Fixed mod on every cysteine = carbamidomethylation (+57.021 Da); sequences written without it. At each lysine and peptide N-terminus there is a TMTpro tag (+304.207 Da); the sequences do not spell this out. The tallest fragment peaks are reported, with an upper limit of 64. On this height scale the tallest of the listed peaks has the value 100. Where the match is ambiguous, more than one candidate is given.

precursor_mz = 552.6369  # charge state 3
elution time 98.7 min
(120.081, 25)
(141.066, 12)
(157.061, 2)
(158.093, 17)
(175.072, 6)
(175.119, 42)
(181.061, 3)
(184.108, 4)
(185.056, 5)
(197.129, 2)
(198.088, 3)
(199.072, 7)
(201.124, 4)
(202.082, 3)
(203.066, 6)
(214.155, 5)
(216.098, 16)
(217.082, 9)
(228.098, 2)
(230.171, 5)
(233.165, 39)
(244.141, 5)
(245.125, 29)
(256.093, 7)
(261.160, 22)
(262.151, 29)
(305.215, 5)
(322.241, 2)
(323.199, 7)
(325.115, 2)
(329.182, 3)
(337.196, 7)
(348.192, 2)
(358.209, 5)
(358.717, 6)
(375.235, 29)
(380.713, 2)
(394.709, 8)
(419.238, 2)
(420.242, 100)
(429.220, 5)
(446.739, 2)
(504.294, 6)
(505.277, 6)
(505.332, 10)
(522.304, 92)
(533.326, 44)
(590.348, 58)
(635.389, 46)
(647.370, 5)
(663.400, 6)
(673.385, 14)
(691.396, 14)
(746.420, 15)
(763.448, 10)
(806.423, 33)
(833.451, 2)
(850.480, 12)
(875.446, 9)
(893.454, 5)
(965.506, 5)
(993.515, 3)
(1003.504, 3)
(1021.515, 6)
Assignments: y1 at 175.119; y2 at 262.151; y3 at 375.235; y4 at 522.304; y5 at 635.389; y6 at 763.448; y7 at 850.480; y8 at 965.506; b1 at 420.242; b2 at 533.326; b3 at 590.348; b4 at 691.396; b5 at 806.423; b6 at 893.454; b7 at 1021.515; y1-NH3 at 158.093; y2-H2O at 244.141; y2-NH3 at 245.125; y3-NH3 at 358.209; y4-H2O at 504.294; y4-NH3 at 505.277; y6-NH3 at 746.420; y7-NH3 at 833.451; b4-H2O at 673.385; b6-H2O at 875.446; b7-H2O at 1003.504; a2 at 505.332; a4 at 663.400; a7 at 993.515; internal-DS-CO at 175.072; internal-DS-H2O at 185.056; internal-SQ-H2O at 198.088; internal-TD-H2O at 199.072; internal-IS at 201.124; internal-DS at 203.066; internal-SQ at 216.098; internal-TD at 217.082; internal-IF-CO at 233.165; internal-IF at 261.160; internal-SQI at 329.182; internal-FIS at 348.192; imm(F) at 120.081; whole tag at 305.215
Putative IDs:
1. DLGTDSQIFISR: 99%
Mods: only the fixed ones
Molecular formula: C66[13C]7H119N17[15N]2O24
Monoisotopic mass: 1654.8851 Da
Precursor error: +2.3 ppm
Protein's organism: Rattus norvegicus
Observed mass: 1654.889 Da
Residues whose order the peaks leave open: none

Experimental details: The specimen is from Rattus norvegicus. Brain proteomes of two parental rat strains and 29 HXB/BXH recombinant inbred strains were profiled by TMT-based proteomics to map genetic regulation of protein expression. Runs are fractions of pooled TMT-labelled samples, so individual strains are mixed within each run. Enzymatic digestion was performed using trypsin. MS/MS on Orbitrap Fusion, fragmentation by HCD.